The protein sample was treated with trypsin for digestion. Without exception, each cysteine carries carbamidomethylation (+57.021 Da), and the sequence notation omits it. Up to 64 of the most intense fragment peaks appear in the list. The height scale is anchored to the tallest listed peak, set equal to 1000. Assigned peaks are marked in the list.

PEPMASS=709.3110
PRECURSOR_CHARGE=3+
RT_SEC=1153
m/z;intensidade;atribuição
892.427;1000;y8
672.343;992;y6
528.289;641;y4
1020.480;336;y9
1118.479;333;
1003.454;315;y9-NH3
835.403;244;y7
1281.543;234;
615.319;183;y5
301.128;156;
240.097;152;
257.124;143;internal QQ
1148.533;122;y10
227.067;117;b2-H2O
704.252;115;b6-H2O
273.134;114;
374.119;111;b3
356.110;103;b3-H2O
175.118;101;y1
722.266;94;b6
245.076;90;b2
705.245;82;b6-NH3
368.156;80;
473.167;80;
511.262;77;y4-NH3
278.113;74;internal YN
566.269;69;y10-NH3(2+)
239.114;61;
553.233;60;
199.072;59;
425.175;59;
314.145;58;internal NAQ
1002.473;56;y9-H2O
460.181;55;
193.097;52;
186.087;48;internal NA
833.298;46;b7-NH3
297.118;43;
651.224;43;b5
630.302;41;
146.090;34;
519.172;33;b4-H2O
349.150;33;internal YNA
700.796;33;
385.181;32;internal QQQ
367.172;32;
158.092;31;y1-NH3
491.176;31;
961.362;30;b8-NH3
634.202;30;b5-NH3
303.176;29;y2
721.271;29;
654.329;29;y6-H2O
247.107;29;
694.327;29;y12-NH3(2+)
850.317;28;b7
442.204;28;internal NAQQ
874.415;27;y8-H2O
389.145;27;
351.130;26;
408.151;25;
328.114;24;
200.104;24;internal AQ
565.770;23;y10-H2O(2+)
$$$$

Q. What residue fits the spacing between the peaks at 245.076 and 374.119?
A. The peaks are 129.043 apart, matching glutamate (E) with residue mass 129.043.

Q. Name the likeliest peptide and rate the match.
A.
* EDEYNAQQQQGYGSPQQR (secure, 99%)